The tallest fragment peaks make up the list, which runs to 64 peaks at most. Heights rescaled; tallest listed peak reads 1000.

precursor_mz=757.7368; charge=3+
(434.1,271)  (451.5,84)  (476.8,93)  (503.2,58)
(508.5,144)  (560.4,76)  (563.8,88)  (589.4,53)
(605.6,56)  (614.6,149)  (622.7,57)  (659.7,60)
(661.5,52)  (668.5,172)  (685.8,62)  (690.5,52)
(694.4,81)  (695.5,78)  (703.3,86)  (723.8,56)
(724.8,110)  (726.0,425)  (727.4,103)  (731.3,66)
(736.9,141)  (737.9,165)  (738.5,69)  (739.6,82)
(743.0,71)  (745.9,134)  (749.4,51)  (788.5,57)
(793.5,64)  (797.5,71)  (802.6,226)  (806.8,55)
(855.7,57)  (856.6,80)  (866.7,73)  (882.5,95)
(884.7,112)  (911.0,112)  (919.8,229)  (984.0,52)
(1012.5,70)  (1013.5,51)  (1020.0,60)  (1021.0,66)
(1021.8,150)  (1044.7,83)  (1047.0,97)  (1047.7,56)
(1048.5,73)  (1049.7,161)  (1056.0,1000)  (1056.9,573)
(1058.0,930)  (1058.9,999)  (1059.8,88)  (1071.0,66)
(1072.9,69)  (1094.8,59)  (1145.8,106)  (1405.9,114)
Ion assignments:
b2++ or y5-H2O++	434.1
y10++	919.8
b8++	802.6
y3	668.5
b5++	614.6
y2	508.5
y9	1405.9
y5	884.7
y7	1145.8
b9++	882.5
y1	451.5
y6	1044.7
b6++ or y9-H2O++	694.4
b2	866.7
y4	797.5
b5-H2O++	605.6
Candidate: (+304.21)-EK(+304.21)PYTC(+57.02)SEC(+57.02)GK(+304.21)
Confidence in the match: 99%
Mods: a TMTpro tag on the N-terminus, a TMTpro tag on K2, carbamidomethylation on C6, carbamidomethylation on C9 and a TMTpro tag on K11; Monoisotopic mass: 2270.1857 Da; Explained intensity: 22%; Observed mass: 2270.189 Da; Order not shown by the fragments: P3-Y4

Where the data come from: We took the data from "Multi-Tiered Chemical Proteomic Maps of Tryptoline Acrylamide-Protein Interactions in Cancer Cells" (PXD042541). organism=Homo sapiens. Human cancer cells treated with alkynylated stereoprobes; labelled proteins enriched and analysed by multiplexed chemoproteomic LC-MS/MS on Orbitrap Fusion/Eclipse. Experimental condition: strain: Ramos; material: cells. The protease used was trypsin. The technique used to fragment the peptides was CID. MS2 resolution: low (0.5 m/z tolerance).